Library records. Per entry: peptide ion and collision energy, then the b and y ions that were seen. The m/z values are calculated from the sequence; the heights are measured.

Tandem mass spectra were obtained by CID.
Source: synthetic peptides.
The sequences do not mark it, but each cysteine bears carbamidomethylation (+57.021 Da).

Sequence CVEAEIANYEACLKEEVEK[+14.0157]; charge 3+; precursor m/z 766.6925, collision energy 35
259.64/10 [y4²⁺]; 260.11/50 [b2]; 389.15/50 [b3]
444.76/20 [y7²⁺]; 460.19/40 [b4]; 518.28/30 [y4]
560.29/30 [y9²⁺]; 589.23/50 [b5]; 624.81/30 [y10²⁺]
647.32/20 [y5]; 702.31/70 [b6]; 775.42/10 [y6]
798.88/240 [y13²⁺]; 826.38/30 [b14²⁺]; 855.42/220 [y14²⁺]
887.39/10 [b8]; 888.50/30 [y7]; 890.90/20 [b15²⁺]
919.95/250 [y15²⁺]; 955.42/330 [b16²⁺]; 1019.99/999 [y17²⁺]
1048.53/30 [y8]; 1050.46/30 [b9]; 1069.52/20 [y18²⁺]
1119.57/20 [y9]; 1179.50/10 [b10]; 1250.54/20 [b11]

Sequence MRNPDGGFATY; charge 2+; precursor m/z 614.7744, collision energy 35
182.08/40 [y1]; 283.13/150 [y2]; 288.15/40 [b2]
336.15/20 [b6²⁺]; 354.17/40 [y3]; 402.19/50 [b3]
438.20/40 [b8²⁺]; 473.71/70 [b9²⁺]; 501.23/50 [y4]
524.24/999 [b10²⁺]; 558.26/40 [y5]; 671.29/20 [b6]
728.31/40 [b7]; 827.36/40 [y8]; 875.38/150 [b8]
941.40/50 [y9]; 946.42/320 [b9]; 1047.47/130 [b10]

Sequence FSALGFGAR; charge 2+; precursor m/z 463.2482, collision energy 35
175.12/20 [y1]; 235.11/200 [b2]; 246.16/20 [y2]
303.18/160 [y3]; 306.14/170 [b3]; 346.20/40 [y7²⁺]
419.23/360 [b4]; 450.25/210 [y4]; 476.25/60 [b5]
507.27/999 [y5]; 620.35/310 [y6]; 623.32/70 [b6]
691.39/539 [y7]; 751.38/20 [b8]; 778.42/70 [y8]

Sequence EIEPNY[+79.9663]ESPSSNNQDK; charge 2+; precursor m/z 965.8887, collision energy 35
504.24/30 [y4]; 618.28/20 [y5]; 705.32/50 [y6]
780.30/999 [y13²⁺]; 792.35/20 [y7]; 826.30/40 [b6]
844.83/190 [y14²⁺]; 889.40/360 [y8]; 901.37/20 [y15²⁺]
955.34/50 [b7]; 976.43/180 [y9]; 1042.38/60 [b8]
1105.48/110 [y10]; 1226.46/20 [b10]; 1348.51/40 [y11]
1541.58/10 [b13]; 1559.60/90 [y13]

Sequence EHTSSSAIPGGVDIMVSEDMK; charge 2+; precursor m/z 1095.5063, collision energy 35
609.25/30 [y5]; 700.29/60 [b7]; 813.37/470 [b8]
839.36/30 [y7]; 952.45/40 [y8]; 962.46/20 [y19²⁺]
967.45/10 [b10]; 1067.47/50 [y9]; 1123.54/10 [b12]
1166.54/10 [y10]; 1223.56/10 [y11]; 1238.56/20 [b13]
1280.59/30 [y12]; 1351.65/20 [b14]; 1377.64/999 [y13]
1490.72/60 [y14]; 1561.76/30 [y15]; 1581.76/20 [b16]
1648.79/20 [y16]; 1822.86/20 [y18]; 1912.86/20 [b19]
1923.90/10 [y19]

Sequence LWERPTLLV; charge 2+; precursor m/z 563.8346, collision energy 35
231.17/40 [y2]; 300.17/50 [b2]; 429.21/20 [b3]
448.75/60 [b7²⁺]; 505.30/999 [b8²⁺]; 507.29/20 [y8²⁺]
542.35/120 [y5]; 585.31/50 [b4]; 698.46/30 [y6]
783.41/10 [b6]; 827.50/110 [y7]; 896.50/130 [b7]
1009.58/50 [b8]

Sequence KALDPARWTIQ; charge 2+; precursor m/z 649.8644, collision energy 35
260.16/30 [y2]; 313.22/30 [b3]; 428.25/440 [b4]
436.24/20 [y7²⁺]; 469.76/10 [b8²⁺]; 493.76/10 [y8²⁺]
520.29/90 [b9²⁺]; 525.30/10 [b5]; 547.29/20 [y4]
550.30/20 [y9²⁺]; 576.83/440 [b10²⁺]; 585.82/100 [y10²⁺]
596.34/100 [b6]; 703.39/20 [y5]; 752.44/50 [b7]
774.43/40 [y6]; 871.48/999 [y7]; 938.52/20 [b8]
986.51/110 [y8]; 1039.57/50 [b9]; 1099.59/90 [y9]
1152.65/180 [b10]; 1170.63/110 [y10]

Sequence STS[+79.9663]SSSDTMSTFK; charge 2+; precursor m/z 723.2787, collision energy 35
294.18/100 [y2]; 356.09/90 [b3]; 395.23/170 [y3]
415.19/20 [y7²⁺]; 443.12/70 [b4]; 482.26/509 [y4]
502.22/40 [y9²⁺]; 530.15/30 [b5]; 545.74/20 [y10²⁺]
613.30/170 [y5]; 617.18/20 [b6]; 629.24/819 [y11²⁺]
679.76/100 [y12²⁺]; 714.35/999 [y6]; 829.38/290 [y7]
833.26/40 [b8]; 916.41/579 [y8]; 964.30/70 [b9]
1003.44/559 [y9]; 1051.33/20 [b10]; 1090.47/390 [y10]
1152.38/30 [b11]; 1299.44/50 [b12]

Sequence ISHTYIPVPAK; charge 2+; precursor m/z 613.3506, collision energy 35
218.15/20 [y2]; 301.65/50 [b5²⁺]; 315.20/410 [y3]
338.18/80 [b3]; 439.23/110 [b4]; 504.78/779 [b9²⁺]
511.32/310 [y5]; 513.29/999 [y9²⁺]; 556.81/230 [y10²⁺]
602.29/90 [b5]; 624.41/160 [y6]; 715.38/250 [b6]
787.47/280 [y7]; 888.52/340 [y8]; 911.50/260 [b8]
1025.58/30 [y9]; 1079.59/30 [b10]

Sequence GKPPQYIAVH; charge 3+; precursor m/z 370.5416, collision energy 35
156.08/40 [y1]; 186.12/270 [b2]; 220.14/90 [y4²⁺]
255.15/490 [y2]; 283.18/40 [b3]; 301.67/150 [y5²⁺]
326.18/330 [y3]; 336.18/290 [b6²⁺]; 380.23/30 [b4]
392.72/110 [b7²⁺]; 414.22/20 [y7²⁺]; 428.24/20 [b8²⁺]
439.27/250 [y4]; 462.75/999 [y8²⁺]; 477.77/20 [b9²⁺]
508.29/90 [b5]; 526.80/20 [y9²⁺]; 602.33/400 [y5]
671.35/40 [b6]

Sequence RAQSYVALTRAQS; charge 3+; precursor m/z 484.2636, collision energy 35
234.11/50 [y2]; 281.65/10 [y5²⁺]; 303.65/40 [b5²⁺]
305.15/60 [y3]; 338.19/70 [y6²⁺]; 353.19/230 [b6²⁺]
356.20/30 [b3]; 373.71/110 [y7²⁺]; 388.71/400 [b7²⁺]
423.25/60 [y8²⁺]; 443.24/170 [b4]; 445.25/440 [b8²⁺]
461.25/160 [y4]; 495.77/160 [b9²⁺]; 504.78/20 [y9²⁺]
562.29/310 [y5]; 573.82/220 [b10²⁺]; 606.30/210 [b5]
609.34/390 [b11²⁺]; 612.32/30 [y11²⁺]; 673.37/999 [b12²⁺]
675.38/140 [y6]; 705.37/210 [b6]; 746.42/100 [y7]
776.40/160 [b7]; 889.49/20 [b8]

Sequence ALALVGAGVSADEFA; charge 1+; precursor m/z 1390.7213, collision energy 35
468.32/10 [b5]; 525.34/20 [b6]; 596.38/40 [b7]
639.26/60 [y6]; 653.40/70 [b8]; 738.33/20 [y7]
752.47/250 [b9]; 795.35/100 [y8]; 839.50/70 [b10]
866.39/60 [y9]; 910.54/50 [b11]; 923.41/380 [y10]
1022.48/140 [y11]; 1025.56/120 [b12]; 1135.56/140 [y12]
1154.61/390 [b13]; 1206.60/80 [y13]; 1301.67/999 [b14]
1319.68/40 [y14]